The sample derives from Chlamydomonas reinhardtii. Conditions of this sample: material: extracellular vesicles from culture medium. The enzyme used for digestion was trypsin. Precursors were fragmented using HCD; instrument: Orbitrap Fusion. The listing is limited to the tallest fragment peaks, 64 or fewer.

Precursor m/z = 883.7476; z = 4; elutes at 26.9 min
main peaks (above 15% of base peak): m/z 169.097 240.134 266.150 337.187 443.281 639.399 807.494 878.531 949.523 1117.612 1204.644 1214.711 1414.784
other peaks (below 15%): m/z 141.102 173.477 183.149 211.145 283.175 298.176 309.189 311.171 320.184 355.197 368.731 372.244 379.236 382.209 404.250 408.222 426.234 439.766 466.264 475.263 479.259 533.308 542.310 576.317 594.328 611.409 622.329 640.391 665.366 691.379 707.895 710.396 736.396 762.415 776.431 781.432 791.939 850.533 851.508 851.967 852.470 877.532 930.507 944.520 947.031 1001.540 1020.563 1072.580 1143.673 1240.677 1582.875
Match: [TMT6plex]-AAAPVPAAPPAAPVSAAPAAAPAPISPAPAAAPPAAGAR
Confidence: 99%
Elemental formula: C158[13C]4H260N43[15N]O44; Calculated mass: 3530.9565 Da; Share of listed intensity explained: 83%; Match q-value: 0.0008; Protein's organism: Chlamydomonas reinhardtii
Assigned peaks: 878.531 is b8 | 639.399 is b5 | 1117.612 is y13 | 949.523 is y11 | 337.187 is int(PAAP) | 240.134 is int(AAP) | 807.494 is b7 | 266.150 is int(APP) | 1414.784 is y16 | 1214.711 is b12 | 1204.644 is y14 | 443.281 is b3 | 169.097 is int(AP) | 311.171 is int(AAPA) | 710.396 is y8 | 1582.875 is y18 | 781.432 is y9 | 298.176 is int(PIS) | 466.264 is int(PAPIS) | 479.259 is int(PAAAPA) | 475.263 is y11^2 | 707.895 is y16^2 | 850.533 is a8 | 426.234 is int(PVSAA) | 852.470 is y10 | 141.102 is int(AP-CO) | 408.222 is int(PAAAP) | 611.409 is a5 | 1020.563 is y12 | 533.308 is int(PVPAAP) | 183.149 is int(PI-CO) | 791.939 is y18^2 | 372.244 is b2 | 1143.673 is b11 | 379.236 is int(PAPI) | 622.329 is y7-NH3 | 355.197 is int(APVS) | 542.310 is y6 | 211.145 is int(PI) | 320.184 is y7^2 | 947.031 is y22^2